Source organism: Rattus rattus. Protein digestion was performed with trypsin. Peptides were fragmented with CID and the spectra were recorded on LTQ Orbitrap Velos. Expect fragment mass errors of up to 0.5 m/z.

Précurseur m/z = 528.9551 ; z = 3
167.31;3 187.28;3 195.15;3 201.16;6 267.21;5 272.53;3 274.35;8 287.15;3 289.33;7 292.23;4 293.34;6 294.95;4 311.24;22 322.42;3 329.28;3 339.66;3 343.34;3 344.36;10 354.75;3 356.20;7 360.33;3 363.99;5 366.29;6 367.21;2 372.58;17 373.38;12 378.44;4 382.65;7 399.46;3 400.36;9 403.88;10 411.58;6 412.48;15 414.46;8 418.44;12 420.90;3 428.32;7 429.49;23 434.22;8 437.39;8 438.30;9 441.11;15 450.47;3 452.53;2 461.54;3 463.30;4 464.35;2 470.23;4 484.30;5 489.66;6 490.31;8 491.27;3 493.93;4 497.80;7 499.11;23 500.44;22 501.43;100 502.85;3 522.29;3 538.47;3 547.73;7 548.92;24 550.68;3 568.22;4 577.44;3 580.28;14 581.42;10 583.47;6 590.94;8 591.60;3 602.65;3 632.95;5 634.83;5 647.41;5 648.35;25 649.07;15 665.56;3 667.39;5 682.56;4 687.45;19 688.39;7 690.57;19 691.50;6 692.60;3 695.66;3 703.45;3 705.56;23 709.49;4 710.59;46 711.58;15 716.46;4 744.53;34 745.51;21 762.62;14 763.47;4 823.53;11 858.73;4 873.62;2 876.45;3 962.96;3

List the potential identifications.
[iTRAQ8plex]-LYEIGGGTSEVR
Probability correct: 99%

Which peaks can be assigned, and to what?
| m/z | ion |
|---|---|
| 274.35 | y2 |
| 344.36 | y7-18^2 |
| 412.48 | b4^2 |
| 418.44 | b1 |
| 429.49 | y9-18^2 |
| 438.30 | y9^2 |
| 441.11 | b5^2 |
| 490.31 | y4 |
| 491.27 | y4 13C |
| 648.35 | y6 |
| 682.56 | a3 |
| 705.56 | y7 |
| 710.59 | b3 |
| 711.58 | b3 13C |
| 762.62 | y8 |
| 763.47 | y8 13C |
| 823.53 | b4 |

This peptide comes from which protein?
Isovaleryl-CoA dehydrogenase, mitochondrial (Ivd, P12007, Rattus norvegicus), residues 400 to 411.

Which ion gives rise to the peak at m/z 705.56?
Assignment for m/z 705.56: y7, i.e. the last 7 residues (GGTSEVR), charge 1+.